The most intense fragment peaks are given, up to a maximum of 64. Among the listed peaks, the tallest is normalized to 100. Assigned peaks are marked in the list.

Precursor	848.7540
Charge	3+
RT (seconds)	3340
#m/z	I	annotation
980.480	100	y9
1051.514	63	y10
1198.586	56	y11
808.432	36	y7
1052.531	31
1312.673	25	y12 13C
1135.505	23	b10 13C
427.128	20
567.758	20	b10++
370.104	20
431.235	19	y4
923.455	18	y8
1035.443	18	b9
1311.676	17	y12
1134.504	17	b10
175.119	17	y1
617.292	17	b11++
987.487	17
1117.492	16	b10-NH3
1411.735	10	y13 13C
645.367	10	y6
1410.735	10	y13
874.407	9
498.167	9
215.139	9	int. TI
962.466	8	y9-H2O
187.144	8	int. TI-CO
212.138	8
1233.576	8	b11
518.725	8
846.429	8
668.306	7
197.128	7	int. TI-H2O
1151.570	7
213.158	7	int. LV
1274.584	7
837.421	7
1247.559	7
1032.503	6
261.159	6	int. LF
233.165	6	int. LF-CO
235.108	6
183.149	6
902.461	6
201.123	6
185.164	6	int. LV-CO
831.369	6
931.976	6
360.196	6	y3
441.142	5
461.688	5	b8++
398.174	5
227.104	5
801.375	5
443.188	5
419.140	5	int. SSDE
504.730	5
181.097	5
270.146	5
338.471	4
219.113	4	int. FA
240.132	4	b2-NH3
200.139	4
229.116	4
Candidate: QKSSDESC(cam)LVVLFAGDYTIANAR
Confidence: very strong
Mods: carbamidomethylation on C8
Theoretical neutral mass: 2543.2326 Da
Share of listed intensity explained: 69%
Cleavages seen: 13 of 22
Protein: Protein XRP2 (RP2, O75695)
Taxon: Homo sapiens
Order not fixed by the main ion series: Q1-C8, T18-I19, N21-A22

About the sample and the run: Sampled organism(s): Homo sapiens. Conditions of this sample: material: extracellular vesicles from monocyte-derived macrophages. Proteins were cut into peptides with trypsin. Method used for fragmentation: HCD.